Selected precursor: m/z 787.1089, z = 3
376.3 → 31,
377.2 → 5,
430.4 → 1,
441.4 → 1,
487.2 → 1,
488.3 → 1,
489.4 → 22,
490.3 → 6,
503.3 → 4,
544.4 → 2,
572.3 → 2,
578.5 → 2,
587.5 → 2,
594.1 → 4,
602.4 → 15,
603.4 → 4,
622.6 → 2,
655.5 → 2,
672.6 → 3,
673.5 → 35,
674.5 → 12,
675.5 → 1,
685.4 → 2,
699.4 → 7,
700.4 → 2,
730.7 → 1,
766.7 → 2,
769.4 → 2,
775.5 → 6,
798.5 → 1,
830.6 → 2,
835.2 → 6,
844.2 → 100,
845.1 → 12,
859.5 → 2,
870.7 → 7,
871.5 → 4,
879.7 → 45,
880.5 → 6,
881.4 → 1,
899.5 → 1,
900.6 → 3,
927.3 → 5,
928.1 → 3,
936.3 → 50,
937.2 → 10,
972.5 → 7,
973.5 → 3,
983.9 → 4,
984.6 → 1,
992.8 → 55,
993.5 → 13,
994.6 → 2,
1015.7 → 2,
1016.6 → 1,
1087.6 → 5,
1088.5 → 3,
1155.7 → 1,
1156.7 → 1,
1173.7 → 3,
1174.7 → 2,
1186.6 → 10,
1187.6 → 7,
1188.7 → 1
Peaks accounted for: 376.3 (y1), 377.2 (y1 iso1), 489.4 (y2), 490.3 (y2 iso1), 503.3 (b2), 602.4 (y3), 603.4 (y3 iso1), 673.5 (y4), 674.5 (y4 iso1), 685.4 (y11-H2O^2), 699.4 (b4), 700.4 (b4 iso1), 844.2 (b13^2), 859.5 (b5), 879.7 (b14^2), 900.6 (y6), 936.3 (b15^2), 972.5 (b6), 973.5 (b6 iso1), 992.8 (b16^2), 1087.6 (b7), 1088.5 (b7 iso1), 1173.7 (y9), 1174.7 (y9 iso1), 1186.6 (b8), 1187.6 (b8 iso1)
Candidate sequences:
* (tmt)-C(cam)LPVC(cam)IDVGTDNIALLK(tmt) (prob. 99%)
Chemical formula: C98[13C]8H181N23[15N]2O30S2; Monoisotopic mass: 2358.3057 Da; Precursor mass error: -0.3 ppm; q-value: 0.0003; Protein: NAD-dependent malic enzyme, mitochondrial (ME2, P23368); Residues: 198-214; Order not shown by the fragments: C1-L2, P3-V4, G9-D11, N12-I13

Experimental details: organism=Homo sapiens. Proteins were proteolysed with trypsin. The measurements used Orbitrap Fusion Lumos as the mass spectrometer and CID for fragmentation. MS2 resolution: low (0.5 m/z tolerance).